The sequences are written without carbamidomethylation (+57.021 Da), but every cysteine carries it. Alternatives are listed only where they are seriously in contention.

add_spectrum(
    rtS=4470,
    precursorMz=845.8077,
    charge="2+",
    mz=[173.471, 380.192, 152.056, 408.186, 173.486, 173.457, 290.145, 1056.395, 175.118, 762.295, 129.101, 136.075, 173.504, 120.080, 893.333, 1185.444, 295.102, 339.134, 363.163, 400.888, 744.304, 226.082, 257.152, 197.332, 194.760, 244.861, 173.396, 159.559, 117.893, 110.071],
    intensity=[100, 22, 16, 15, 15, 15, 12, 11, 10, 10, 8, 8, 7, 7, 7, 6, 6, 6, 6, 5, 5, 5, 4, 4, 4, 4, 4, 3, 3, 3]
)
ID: (-17.03)-QNS(+79.97)LEYMDQNDDR (prob. 0.99)
Elemental formula: C64H96N19O31PS
Backbone bonds with an ion: 7 of 12
From protein: Hepatic and glial cell adhesion molecule (HEPACAM, Q14CZ8)
Location: 276-288
Measured neutral mass: 1689.601 Da
Residues the ladder does not order: Q1-N2, S3-L4, D8-D11
Marked peaks:
136.075 immonium Y
175.118 y1
226.082 b2
290.145 y2
295.102 b3-H3PO4
408.186 b4-H3PO4
762.295 y6
893.333 y7
1056.395 y8
1185.444 y9

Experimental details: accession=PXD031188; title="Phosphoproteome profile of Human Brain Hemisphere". The sample comes from Homo sapiens. Recorded for this sample: material: brain, frontal cortex; hemisphere: left; extract: TiO2 phosphopeptide enrichment. The proteins had been digested by trypsin. How were the spectra acquired? On Orbitrap Fusion, using HCD.